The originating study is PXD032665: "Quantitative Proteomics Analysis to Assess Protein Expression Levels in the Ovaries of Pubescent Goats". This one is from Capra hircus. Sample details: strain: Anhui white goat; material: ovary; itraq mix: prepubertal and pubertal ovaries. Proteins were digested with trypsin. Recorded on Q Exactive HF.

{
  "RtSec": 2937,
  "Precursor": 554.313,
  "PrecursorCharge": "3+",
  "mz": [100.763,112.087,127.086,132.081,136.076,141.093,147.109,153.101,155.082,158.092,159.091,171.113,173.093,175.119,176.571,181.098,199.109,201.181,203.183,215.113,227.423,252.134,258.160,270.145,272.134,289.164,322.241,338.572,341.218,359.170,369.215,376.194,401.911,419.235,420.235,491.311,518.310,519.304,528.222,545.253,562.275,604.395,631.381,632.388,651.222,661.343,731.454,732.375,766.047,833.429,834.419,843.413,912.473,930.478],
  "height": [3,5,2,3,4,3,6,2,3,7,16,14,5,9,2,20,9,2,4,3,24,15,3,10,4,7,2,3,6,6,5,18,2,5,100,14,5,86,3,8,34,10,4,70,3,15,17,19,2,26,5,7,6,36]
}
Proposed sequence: [+304.2054]-DVLVPTAVWSGGR
Match probability: 99%
Mods: an iTRAQ 8-plex tag on the N-terminus; Elemental formula: C68[13C]7H121N20[15N]O21; Backbone bonds with an ion: 11 of 12; From protein: Gastric triacylglycerol lipase (A0A8C2PKQ9); Residues: 207-219; Neutral mass: 1659.917 Da; Residues the ladder does not order: none
Ions assigned: b(1) (420.235), b(2) (519.304), b(3) (632.388), y(9) (930.478), y(5) (562.275), y(8) (833.429), int. PT-18 (181.098), y(7) (732.375), y(4) (376.194), b(4) (731.454), imm. W (159.091), y(6) (661.343), int. PTA-18 (252.134), int. AV (171.113), a(2) (491.311), a(3) (604.395), int. PTA (270.145), int. PT (199.109), y(1) (175.119), y(5)-17 (545.253), y(3) (289.164), y(1)-17 (158.092), y(4)-17 (359.170), y(9)-18 (912.473), imm. R-17 (112.087), int. VPTA (369.215), int. TA (173.093), y(3)-17 (272.134), int. TA-18 (155.082), y(2)-17 (215.113)